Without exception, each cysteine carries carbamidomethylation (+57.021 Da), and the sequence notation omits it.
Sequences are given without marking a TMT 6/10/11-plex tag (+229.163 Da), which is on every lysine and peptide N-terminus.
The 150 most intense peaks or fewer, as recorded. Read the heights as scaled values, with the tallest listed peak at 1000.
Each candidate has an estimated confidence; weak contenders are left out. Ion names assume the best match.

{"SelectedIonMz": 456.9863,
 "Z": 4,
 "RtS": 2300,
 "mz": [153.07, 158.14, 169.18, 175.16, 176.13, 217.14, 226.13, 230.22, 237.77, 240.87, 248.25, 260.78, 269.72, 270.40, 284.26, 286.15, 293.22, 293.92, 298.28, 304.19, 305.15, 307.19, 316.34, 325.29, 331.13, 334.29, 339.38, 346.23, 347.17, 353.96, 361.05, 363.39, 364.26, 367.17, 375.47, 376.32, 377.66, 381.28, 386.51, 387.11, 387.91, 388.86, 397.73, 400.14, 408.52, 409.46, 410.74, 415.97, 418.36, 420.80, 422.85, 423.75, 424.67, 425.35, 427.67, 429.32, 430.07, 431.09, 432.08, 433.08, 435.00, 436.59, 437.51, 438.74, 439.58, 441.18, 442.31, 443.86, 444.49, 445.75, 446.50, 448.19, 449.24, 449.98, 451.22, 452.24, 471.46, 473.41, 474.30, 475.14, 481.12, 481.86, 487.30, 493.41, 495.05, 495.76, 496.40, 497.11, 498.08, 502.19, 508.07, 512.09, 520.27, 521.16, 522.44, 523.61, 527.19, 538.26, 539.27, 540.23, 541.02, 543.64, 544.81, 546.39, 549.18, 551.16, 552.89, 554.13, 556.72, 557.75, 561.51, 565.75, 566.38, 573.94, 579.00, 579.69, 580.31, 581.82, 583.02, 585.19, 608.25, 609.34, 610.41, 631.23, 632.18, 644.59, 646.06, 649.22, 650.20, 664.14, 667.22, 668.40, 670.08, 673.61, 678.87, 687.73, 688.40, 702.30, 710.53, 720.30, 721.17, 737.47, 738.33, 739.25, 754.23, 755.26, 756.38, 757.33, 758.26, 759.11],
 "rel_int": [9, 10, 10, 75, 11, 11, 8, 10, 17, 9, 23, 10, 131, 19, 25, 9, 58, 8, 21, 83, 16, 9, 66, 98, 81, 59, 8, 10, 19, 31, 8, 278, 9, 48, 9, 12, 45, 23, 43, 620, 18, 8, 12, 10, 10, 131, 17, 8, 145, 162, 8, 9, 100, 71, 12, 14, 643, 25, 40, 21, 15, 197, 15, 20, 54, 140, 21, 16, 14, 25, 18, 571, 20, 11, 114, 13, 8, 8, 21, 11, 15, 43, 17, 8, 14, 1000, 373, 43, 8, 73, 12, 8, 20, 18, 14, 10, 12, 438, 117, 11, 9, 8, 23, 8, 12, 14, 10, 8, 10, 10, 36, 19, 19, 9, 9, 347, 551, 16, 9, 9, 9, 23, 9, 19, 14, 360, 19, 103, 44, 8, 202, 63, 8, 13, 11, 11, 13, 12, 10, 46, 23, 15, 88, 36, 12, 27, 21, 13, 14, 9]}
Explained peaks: y1 +R at 175.16 | y2 +E at 304.19 | y3 +M[Oxidation] at 451.22 | y4 +S at 538.26 | y5 +E at 667.22 | y6 +A at 738.33 | y7²⁺ +P at 418.36 | b1 +H at 367.17 | b7²⁺ at 495.76 | b7³⁺ at 331.13 | b8³⁺ +P at 363.39 | b9²⁺ +A at 580.31 | b9³⁺ at 387.11 | b10²⁺ +E at 644.59 | b10³⁺ at 430.07 | y5-H2O at 649.22 | y6-H2O at 720.30 | y3 13C at 452.24 | y4 13C at 539.27 | y5-H2O 13C at 650.20 | y5 13C at 668.40 | y6-H2O 13C at 721.17 | y6 13C at 739.25
Suggested sequence: HLGRPEAPAESM[Oxidation]ER (99%)
Modifications: oxidation on M12
Calculated mass: 1823.9151 Da
Error: +0.5 ppm
Intensity explained: 55%
Bond coverage: 8 of 13
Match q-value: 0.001
From protein: Ankyrin repeat protein (PAPYR_10338, A0ABQ8U654)
Residues: 1602-1615
Residues the ladder does not order: L2-A7

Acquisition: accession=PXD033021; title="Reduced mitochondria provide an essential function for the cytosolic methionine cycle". Species: Paratrimastix pyriformis. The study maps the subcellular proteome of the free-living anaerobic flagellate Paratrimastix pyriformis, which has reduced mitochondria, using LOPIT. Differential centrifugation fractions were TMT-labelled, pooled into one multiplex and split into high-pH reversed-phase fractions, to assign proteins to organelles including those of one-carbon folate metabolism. Digestion of the proteins employed trypsin. Acquisition: CID on Orbitrap Fusion. Fragment masses are of low resolution, good to about 0.5 m/z.